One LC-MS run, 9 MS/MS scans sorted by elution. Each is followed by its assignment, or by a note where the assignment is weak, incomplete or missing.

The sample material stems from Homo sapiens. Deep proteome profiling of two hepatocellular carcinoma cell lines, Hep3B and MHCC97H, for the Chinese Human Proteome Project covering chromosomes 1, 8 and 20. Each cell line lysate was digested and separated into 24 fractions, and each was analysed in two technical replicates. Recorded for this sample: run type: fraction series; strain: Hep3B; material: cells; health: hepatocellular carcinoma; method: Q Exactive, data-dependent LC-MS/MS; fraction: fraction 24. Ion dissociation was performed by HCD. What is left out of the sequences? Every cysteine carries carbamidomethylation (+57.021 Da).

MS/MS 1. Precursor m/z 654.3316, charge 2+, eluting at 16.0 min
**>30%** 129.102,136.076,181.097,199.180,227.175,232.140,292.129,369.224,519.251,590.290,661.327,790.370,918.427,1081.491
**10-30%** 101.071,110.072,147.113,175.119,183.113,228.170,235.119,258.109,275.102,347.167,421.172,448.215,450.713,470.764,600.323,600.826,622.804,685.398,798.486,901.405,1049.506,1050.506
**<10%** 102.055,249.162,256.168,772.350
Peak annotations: 175.119 [y1+]; 232.140 [y2+]; 347.167 [y3+]; 448.215 [y4+]; 519.251 [y5+]; 590.290 [y6+]; 661.327 [y7+]; 790.370 [y8+]; 918.427 [y9+]; 1081.491 [y10+]; 227.175 [b2+]; 772.350 [y8-H2O+]; 901.405 [y9-NH3+]; 450.713 [y9-H2O++]; 199.180 [a2+]; 258.109 [QE internal]; 292.129 [YQ internal]; 421.172 [YQE internal]; 101.071 [imm Q]; 102.055 [imm E]; 136.076 [imm Y]
Candidate sequences:
1. ILYQEAAATN[+0.9840]GR, near certain

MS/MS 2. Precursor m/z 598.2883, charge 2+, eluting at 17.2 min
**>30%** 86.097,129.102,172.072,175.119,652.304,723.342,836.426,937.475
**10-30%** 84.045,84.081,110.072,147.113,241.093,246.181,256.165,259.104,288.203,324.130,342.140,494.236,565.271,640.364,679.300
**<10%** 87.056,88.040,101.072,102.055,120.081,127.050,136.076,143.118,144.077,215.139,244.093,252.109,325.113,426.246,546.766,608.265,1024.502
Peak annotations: 175.119 [y1+]; 494.236 [y4+]; 565.271 [y5+]; 652.304 [y6+]; 723.342 [y7+]; 836.426 [y8+]; 937.475 [y9+]; 1024.502 [y10+]; 172.072 [b2+]; 259.104 [b3+]; 241.093 [b3-H2O+]; 342.140 [b4-H2O+]; 87.056 [a1+]; 144.077 [a2+]; 215.139 [TL internal]; 86.097 [imm L/I]; 88.040 [imm D]; 120.081 [imm F]
Candidate sequences:
1. NGSTLASAGFDR, near certain

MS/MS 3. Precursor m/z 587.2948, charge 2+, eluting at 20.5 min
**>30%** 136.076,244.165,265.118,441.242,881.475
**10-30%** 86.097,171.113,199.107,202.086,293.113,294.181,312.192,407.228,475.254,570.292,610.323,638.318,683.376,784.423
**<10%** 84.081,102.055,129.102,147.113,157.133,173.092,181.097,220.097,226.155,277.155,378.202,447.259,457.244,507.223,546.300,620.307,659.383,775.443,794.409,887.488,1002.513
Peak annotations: 147.113 [y1+]; 244.165 [y2+]; 407.228 [y3+]; 570.292 [y4+]; 683.376 [y5+]; 784.423 [y6+]; 881.475 [y7+]; 441.242 [y7++]; 293.113 [b2+]; 129.102 [y1-H2O+]; 226.155 [y2-H2O+]; 265.118 [a2+]; 171.113 [PT-CO internal]; 181.097 [PT-H2O internal]; 199.107 [PT internal]; 277.155 [IY internal]; 294.181 [PTI-H2O internal]; 312.192 [PTI internal]; 378.202 [TIY internal]; 475.254 [PTIY internal]; 638.318 [PTIYY internal]; 84.081 [imm K-NH3]; 86.097 [imm L/I]; 102.055 [imm E]; 136.076 [imm Y]
Candidate sequences:
1. YEPTIYYPK, near certain

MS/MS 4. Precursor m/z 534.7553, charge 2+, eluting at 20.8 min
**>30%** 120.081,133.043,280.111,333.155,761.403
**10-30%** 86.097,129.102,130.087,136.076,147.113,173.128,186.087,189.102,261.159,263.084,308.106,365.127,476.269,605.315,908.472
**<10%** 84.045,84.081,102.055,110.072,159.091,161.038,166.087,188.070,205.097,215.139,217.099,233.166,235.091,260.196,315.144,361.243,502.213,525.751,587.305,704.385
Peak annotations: 147.113 [y1+]; 260.196 [y2+]; 361.243 [y3+]; 476.269 [y4+]; 605.315 [y5+]; 704.385 [y6+]; 761.403 [y7+]; 908.472 [y8+]; 308.106 [b2+]; 365.127 [b3+]; 129.102 [y1-H2O+]; 130.087 [y1-NH3+]; 587.305 [y5-H2O+]; 133.043 [a1+]; 280.111 [a2+]; 525.751 [precursor-H2O++]; 205.097 [FG internal]; 215.139 [TL internal]; 84.045 [imm E-H2O]; 84.081 [imm K-NH3]; 86.097 [imm L/I]; 102.055 [imm E]; 120.081 [imm F]
Candidate sequences:
1. CFGVEDTLK, near certain

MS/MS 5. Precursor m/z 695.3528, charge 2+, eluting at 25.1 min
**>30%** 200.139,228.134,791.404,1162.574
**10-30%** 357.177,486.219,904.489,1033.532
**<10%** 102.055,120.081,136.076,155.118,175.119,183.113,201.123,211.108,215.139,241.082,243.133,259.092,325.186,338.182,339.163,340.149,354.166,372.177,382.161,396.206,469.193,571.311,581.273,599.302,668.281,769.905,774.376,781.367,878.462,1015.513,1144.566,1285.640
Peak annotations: 175.119 [y1+]; 338.182 [y2+]; 581.273 [y4+]; 791.404 [y6+]; 396.206 [y6++]; 904.489 [y7+]; 1033.532 [y8+]; 1162.574 [y9+]; 228.134 [b2+]; 357.177 [b3+]; 486.219 [b4+]; 599.302 [b5+]; 774.376 [y6-NH3+]; 1015.513 [y8-H2O+]; 1144.566 [y9-H2O+]; 211.108 [b2-NH3+]; 339.163 [b3-H2O+]; 340.149 [b3-NH3+]; 469.193 [b4-NH3+]; 200.139 [a2+]; 571.311 [a5+]; 215.139 [LE-CO internal]; 241.082 [EE-H2O internal]; 243.133 [LE internal]; 259.092 [EE internal]; 325.186 [PLN internal]; 354.166 [LEE-H2O internal]; 372.177 [LEE internal]; 102.055 [imm E]; 136.076 [imm Y]
Candidate sequences:
1. NLEELPLNEYR, near certain

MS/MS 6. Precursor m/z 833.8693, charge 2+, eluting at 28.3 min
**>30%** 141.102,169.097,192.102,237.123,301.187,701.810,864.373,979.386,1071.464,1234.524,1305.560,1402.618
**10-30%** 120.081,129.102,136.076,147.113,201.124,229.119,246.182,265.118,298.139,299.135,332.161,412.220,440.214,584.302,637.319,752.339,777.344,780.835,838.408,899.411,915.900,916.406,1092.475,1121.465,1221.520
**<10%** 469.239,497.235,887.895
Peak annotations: 147.113 [y1+]; 246.182 [y2+]; 637.319 [y5+]; 752.339 [y6+]; 899.411 [y7+]; 1071.464 [y9+]; 1234.524 [y10+]; 1305.560 [y11+]; 1402.618 [y12+]; 701.810 [y12++]; 265.118 [b2+]; 129.102 [y1-H2O+]; 237.123 [a2+]; 141.102 [PA-CO internal]; 169.097 [PA internal]; 201.124 [EV-CO internal]; 229.119 [EV internal]; 332.161 [PAY internal]; 120.081 [imm F]; 136.076 [imm Y]
Candidate sequences:
1. YTPAYGDFDFDEVK, near certain

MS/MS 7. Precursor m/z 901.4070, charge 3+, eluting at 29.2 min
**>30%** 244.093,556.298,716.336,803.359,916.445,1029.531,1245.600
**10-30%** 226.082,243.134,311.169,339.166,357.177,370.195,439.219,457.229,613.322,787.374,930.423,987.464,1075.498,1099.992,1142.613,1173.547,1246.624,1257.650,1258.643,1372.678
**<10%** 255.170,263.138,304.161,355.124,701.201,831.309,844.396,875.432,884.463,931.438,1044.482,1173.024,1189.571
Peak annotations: 556.298 [y4+]; 716.336 [y5+]; 803.359 [y6+]; 916.445 [y7+]; 1029.531 [y8+]; 1142.613 [y9+]; 1257.650 [y10+]; 844.396 [y14++]; 930.423 [y16++]; 1044.482 [y18++]; 1173.024 [y20++]; 244.093 [b2+]; 357.177 [b3+]; 1099.992 [y19-NH3++]; 226.082 [b2-H2O+]; 339.166 [b3-H2O+]; 243.134 [LE internal]; 1258.643 [y10+ isotope]
Candidate sequences:
1. ENLEQDLGDDNSNDLLLSCPHFR as its M+1 isotope, likely
2. ENLEQ[+0.9840]DLGDDNSNDLLLSCPHFR, long shot

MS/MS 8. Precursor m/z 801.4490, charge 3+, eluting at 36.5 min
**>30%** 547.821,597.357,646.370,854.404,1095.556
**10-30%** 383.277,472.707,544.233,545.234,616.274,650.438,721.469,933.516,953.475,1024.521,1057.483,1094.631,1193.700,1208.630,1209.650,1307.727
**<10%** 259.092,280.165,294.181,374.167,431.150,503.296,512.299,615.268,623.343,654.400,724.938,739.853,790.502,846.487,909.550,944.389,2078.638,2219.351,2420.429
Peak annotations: 294.181 [y2+]; 623.343 [y5+]; 854.404 [y7+]; 953.475 [y8+]; 1024.521 [y9+]; 1095.556 [y10+]; 1208.630 [y11+]; 1307.727 [y12+]; 383.277 [b3+]; 650.438 [b6+]; 721.469 [b7+]; 909.550 [b9+]; 512.299 [b10++]; 1094.631 [b11+]; 547.821 [b11++]; 1193.700 [b12+]; 597.357 [b12++]; 724.938 [b15++]; 790.502 [b8-H2O+]; 503.296 [b10-H2O++]; 374.167 [ASTN internal]
Candidate sequences:
1. RIIPAVASTNAVIAAVCATEVFK as its M+1 isotope, very likely

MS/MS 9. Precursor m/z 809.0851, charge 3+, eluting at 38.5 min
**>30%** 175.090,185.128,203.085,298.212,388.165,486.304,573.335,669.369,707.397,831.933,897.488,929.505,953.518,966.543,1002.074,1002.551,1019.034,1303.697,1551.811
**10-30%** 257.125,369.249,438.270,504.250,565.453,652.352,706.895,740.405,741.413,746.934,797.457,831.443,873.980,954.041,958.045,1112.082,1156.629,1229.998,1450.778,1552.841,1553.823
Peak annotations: 486.304 [y4+]; 573.335 [y5+]; 929.505 [y8+]; 1156.629 [y10+]; 1303.697 [y11+]; 652.352 [y11++]; 1450.778 [y12+]; 1551.811 [y13+]; 953.518 [y16++]; 1019.034 [y17++]; 203.085 [b2+]; 388.165 [b4+]; 797.457 [y7-NH3+]; 831.443 [y14-H2O++]; 831.933 [y14-NH3++]; 175.090 [a2+]; 257.125 [AGQ internal]
Candidate sequences:
1. MAGQMLLQTFFNIDQISPNKK as its M+1 isotope, very likely